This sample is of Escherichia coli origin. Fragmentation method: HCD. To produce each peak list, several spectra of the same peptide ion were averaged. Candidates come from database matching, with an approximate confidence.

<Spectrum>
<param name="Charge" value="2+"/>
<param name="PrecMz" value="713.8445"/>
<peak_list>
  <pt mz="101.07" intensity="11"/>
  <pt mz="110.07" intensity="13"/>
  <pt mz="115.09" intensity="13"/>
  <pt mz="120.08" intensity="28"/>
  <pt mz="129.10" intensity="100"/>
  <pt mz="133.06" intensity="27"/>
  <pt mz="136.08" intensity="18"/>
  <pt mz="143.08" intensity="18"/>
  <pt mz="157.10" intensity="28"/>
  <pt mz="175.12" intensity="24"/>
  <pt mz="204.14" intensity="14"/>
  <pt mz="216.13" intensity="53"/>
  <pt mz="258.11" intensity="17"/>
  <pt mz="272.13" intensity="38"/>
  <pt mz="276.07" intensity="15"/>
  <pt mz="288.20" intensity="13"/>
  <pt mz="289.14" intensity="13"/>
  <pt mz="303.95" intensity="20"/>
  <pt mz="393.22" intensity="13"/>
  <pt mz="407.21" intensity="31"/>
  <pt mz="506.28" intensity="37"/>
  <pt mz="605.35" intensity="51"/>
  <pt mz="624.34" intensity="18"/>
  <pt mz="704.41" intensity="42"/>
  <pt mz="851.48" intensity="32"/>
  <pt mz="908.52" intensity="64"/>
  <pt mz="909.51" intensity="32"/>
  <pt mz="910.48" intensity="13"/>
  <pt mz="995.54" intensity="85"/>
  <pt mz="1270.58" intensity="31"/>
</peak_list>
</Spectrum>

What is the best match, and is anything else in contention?
GVDC[Carbamidomethyl]SGFVVVTMR [0.99]

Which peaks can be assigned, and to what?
{"y1": 175.12, "y3": 407.21, "y4": 506.28, "y5": 605.35, "y6": 704.41, "y7": 851.48, "y8": 908.52, "y9": 995.54, "y11": 1270.58, "b2": 157.10, "b3": 272.13, "y2-NH3": 289.14, "a2": 129.10, "internal-DC[Carbamidomethyl]": 276.07, "F immonium": 120.08, "y8 M+1": 909.51}

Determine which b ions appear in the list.
b2 and b3.

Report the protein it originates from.
Probable endopeptidase NlpC (nlpC, P23898), residues 59 to 71.